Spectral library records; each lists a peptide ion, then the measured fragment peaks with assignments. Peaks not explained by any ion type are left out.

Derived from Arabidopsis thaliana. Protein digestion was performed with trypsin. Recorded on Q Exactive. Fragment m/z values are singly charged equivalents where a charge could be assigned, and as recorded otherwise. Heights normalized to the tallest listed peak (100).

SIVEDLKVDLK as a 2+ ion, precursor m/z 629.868
{173.1276, 100} (a2)
{201.1224, 46} (b2)
{260.1953, 25} (y2)
{715.4657, 21} (y6)
{830.4928, 44} (y7)
{959.5358, 81} (y8)
{1058.6033, 44} (y9)
Posterior probability: 99%

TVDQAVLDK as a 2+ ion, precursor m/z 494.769
{129.1022, 9} (y1-H2O)
{130.0863, 2} (y1-NH3)
{147.1128, 6} (y1)
{173.1285, 100} (a2)
{201.1234, 24} (b2)
{244.0927, 12} (internal DQ)
{262.1394, 13} (y2)
{315.1298, 19} (internal DQA)
{316.1496, 2} (b3)
{375.2241, 17} (y3)
{414.1983, 13} (internal VDQA)
{474.2926, 9} (y4)
{545.3294, 10} (y5)
{656.3629, 4} (y6-NH3)
{673.3858, 5} (y6)
{788.4147, 85} (y7)
{887.4811, 4} (y8)
Posterior probability: 99%

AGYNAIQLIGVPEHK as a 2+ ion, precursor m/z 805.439
{136.0753, 7} (Imm-Y)
{284.1715, 9} (y2)
{449.2147, 5} (a5)
{477.2091, 9} (b5)
{510.2671, 100} (y4)
{590.2938, 10} (b6)
{666.3554, 27} (y6)
{718.3504, 6} (b7)
{779.4406, 19} (y7)
{892.5250, 32} (y8)
{1003.5588, 33} (y9-NH3)
{1020.5842, 25} (y9)
{1133.6625, 22} (y10)
Posterior probability: 99%